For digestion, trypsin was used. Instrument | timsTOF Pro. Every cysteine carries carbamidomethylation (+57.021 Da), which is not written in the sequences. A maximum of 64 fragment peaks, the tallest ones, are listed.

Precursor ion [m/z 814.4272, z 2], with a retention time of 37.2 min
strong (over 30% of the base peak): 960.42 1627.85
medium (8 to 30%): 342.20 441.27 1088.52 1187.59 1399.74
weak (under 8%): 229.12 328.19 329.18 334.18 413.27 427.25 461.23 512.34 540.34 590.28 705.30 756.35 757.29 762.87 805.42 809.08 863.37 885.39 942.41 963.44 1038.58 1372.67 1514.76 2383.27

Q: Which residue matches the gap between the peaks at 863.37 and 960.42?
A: The gap comes to 97.05. The residue that fits is proline (P), residue mass 97.05.

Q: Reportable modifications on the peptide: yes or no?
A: Nope.

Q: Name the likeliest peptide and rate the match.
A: IDLVVKPGTDEGAEGK
ID confidence: confident, 99%

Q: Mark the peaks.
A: b2 229.12, b3 342.20, a4 413.27, int DLVV 427.25, b4 441.27, y5 461.23, a5 512.34, b5 540.34, y6 590.28, y7 705.30, p-H2O++ 805.42, y9 863.37, y10-H2O 942.41, y10 960.42, b10 1038.58, y11 1088.52, y12 1187.59, y14 1399.74, y15 1514.76, p 1627.85

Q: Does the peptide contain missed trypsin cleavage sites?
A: None present.

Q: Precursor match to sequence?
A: Error in ppm: -4.1 (calculated m/z 814.4305).

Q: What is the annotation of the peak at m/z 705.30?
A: Ion y7 is the peak at m/z 705.30: the last 7 residues (DEGAEGK), charge 1+.